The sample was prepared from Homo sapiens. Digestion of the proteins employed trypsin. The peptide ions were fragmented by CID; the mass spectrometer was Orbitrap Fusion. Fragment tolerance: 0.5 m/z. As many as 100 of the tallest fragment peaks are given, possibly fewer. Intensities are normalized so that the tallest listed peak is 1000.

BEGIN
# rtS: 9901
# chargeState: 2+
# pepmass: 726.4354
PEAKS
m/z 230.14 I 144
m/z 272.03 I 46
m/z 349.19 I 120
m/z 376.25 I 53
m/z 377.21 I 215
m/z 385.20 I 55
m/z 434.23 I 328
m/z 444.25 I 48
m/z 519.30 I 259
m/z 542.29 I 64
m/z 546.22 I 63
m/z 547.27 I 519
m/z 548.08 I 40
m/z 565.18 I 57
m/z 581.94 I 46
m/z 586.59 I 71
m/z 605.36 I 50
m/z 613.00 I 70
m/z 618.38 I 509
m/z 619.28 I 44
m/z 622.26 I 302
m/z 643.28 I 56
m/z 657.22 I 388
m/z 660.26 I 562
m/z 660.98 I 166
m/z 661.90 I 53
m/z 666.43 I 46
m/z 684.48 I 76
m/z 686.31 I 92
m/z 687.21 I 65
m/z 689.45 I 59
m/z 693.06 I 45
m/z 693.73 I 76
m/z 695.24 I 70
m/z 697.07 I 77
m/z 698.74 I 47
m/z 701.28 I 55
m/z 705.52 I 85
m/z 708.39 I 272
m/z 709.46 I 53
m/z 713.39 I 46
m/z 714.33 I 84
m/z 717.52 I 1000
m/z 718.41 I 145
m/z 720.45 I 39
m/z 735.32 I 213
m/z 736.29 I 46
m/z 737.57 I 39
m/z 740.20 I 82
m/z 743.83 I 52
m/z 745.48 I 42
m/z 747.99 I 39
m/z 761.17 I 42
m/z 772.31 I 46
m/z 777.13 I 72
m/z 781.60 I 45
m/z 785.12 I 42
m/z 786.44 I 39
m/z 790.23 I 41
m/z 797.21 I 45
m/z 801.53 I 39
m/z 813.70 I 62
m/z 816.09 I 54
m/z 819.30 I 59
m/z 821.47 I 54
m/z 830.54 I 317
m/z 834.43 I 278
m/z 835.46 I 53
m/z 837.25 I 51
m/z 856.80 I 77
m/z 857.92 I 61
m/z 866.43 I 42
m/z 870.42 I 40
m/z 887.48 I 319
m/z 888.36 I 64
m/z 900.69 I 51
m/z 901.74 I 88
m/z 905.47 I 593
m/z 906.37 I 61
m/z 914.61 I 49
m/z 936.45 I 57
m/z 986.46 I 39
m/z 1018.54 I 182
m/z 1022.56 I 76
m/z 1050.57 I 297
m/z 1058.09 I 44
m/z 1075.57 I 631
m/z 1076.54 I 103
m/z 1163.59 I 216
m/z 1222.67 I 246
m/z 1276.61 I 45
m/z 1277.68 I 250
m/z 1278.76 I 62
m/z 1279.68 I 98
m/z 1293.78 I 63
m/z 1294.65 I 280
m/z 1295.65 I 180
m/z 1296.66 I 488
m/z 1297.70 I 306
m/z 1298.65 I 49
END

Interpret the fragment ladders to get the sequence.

Neutral mass 1450.856 Da (precursor m/z 726.4354, 2+).

Beginning at water plus a proton (19.018), read the y ions from the C-terminus:
y ion 565.18: +546.16 = residues not identified by this step
y ion 622.26: +57.08 = G
y ion 735.32: +113.06 = L/I
y ion 834.43: +99.11 = V
y ion 905.47: +71.04 = A
y ion 1018.54: +113.07 = L/I
y ion 1075.57: +57.03 = G
Taking the last y ion from MH+ leaves 376.29 = F with the terminal +229.16

b ladder, starting at 1.007 for a proton, read from the N-terminus:
b1 377.21: +376.20 = F with the terminal +229.16
b2 434.23: +57.02 = G
b3 547.27: +113.04 = L/I
b4 618.38: +71.11 = A
b6 830.54: +212.16 = a gap (could be D + P, or L/I + V, in either order)
b7 887.48: +56.94 = G
b8 1050.57: +163.09 = Y
b9 1163.59: +113.02 = L/I
b10 1277.68: +114.09 = N
Going from the last b ion to the whole peptide (MH+ minus water): 156.17 = R

matched_peptide = (tmt)-FGIAVLGYLNR; calculated_mass = 1450.850 Da. The steps do not tell L from I, so the letters chosen there are not shown by the ladders.

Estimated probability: 99%
Explained peaks: [(565.18, "y4"), (622.26, "y5 +G"), (735.32, "y6 +L"), (834.43, "y7 +V"), (905.47, "y8 +A"), (1018.54, "y9 +I"), (1075.57, "y10 +G"), (377.21, "b1 +(tmt)-F"), (434.23, "b2 +G"), (547.27, "b3 +I"), (618.38, "b4 +A"), (830.54, "b6 +VL"), (887.48, "b7 +G"), (1050.57, "b8 +Y"), (1163.59, "b9 +L"), (1277.68, "b10 +N"), (385.20, "y3-NH3"), (349.19, "a1"), (519.30, "a3"), (689.45, "a5"), (1022.56, "a8"), (717.52, "parent-H2O(2+)"), (548.08, "b3 M+1"), (619.28, "b4 M+1"), (736.29, "y6 M+1"), (835.46, "y7 M+1"), (906.37, "y8 M+1"), (1076.54, "y10 M+1"), (1278.76, "b10 M+1")]